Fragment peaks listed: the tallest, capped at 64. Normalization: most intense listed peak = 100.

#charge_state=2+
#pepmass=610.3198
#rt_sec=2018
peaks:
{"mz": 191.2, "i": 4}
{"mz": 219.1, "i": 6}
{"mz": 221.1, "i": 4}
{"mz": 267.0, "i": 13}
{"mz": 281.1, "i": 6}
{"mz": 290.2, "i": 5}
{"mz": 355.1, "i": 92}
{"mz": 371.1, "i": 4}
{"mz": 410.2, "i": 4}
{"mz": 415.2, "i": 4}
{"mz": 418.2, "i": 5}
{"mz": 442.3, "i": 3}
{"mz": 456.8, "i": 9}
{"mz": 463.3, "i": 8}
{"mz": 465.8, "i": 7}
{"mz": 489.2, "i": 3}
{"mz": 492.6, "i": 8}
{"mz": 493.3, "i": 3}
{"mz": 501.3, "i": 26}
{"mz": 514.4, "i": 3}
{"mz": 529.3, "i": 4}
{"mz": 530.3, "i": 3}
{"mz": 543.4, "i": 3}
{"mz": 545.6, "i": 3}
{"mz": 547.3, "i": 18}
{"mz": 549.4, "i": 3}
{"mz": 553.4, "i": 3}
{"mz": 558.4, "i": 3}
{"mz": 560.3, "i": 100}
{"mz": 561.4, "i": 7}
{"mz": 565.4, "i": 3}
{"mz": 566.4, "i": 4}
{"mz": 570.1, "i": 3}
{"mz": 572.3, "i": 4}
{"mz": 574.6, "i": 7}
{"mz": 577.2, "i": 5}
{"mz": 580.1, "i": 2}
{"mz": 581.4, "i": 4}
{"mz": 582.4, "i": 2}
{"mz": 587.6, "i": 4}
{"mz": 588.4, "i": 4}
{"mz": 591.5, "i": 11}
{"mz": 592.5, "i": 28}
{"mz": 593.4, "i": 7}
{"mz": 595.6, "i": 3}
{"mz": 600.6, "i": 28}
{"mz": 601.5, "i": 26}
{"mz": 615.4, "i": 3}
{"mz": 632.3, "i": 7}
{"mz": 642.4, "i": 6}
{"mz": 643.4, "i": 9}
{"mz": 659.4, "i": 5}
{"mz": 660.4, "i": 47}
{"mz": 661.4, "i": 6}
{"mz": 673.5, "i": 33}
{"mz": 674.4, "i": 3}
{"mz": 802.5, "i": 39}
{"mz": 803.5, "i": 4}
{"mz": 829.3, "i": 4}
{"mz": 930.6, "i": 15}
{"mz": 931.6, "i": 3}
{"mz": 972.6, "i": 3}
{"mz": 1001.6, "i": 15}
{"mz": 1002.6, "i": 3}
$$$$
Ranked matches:
- AFAQEIPNTTK, 99%
Modified residues: none
Chemical formula: C54H86N14O18
Calculated monoisotopic mass: 1218.6245 Da
Precursor mass error: +0.5 ppm
Matched intensity: 54%
Bond coverage: 7 of 10
Species: Butyrivibrio fibrisolvens
Measured neutral mass: 1218.625 Da
Residues the ladder does not order: A1-F2, N8-T9, T10-K11
Fragment matches:
- 191.2: a2
- 219.1: b2
- 290.2: b3
- 418.2: b4
- 456.8: y8-H2O 2+
- 463.3: y4
- 465.8: y8 2+
- 501.3: y9 2+
- 529.3: b5-H2O
- 543.4: y5-NH3
- 547.3: b5
- 560.3: y5
- 561.4: y5 13C
- 642.4: b6-H2O
- 643.4: b6-NH3
- 660.4: b6
- 661.4: b6 13C
- 673.5: y6
- 674.4: y6 13C
- 802.5: y7
- 803.5: y7 13C
- 930.6: y8
- 931.6: y8 13C
- 972.6: b9
- 1001.6: y9
- 1002.6: y9 13C

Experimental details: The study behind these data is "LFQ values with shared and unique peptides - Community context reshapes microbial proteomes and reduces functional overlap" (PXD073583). enzyme=trypsin. Fragmentation | CID. MS2 resolution: low (0.5 m/z tolerance).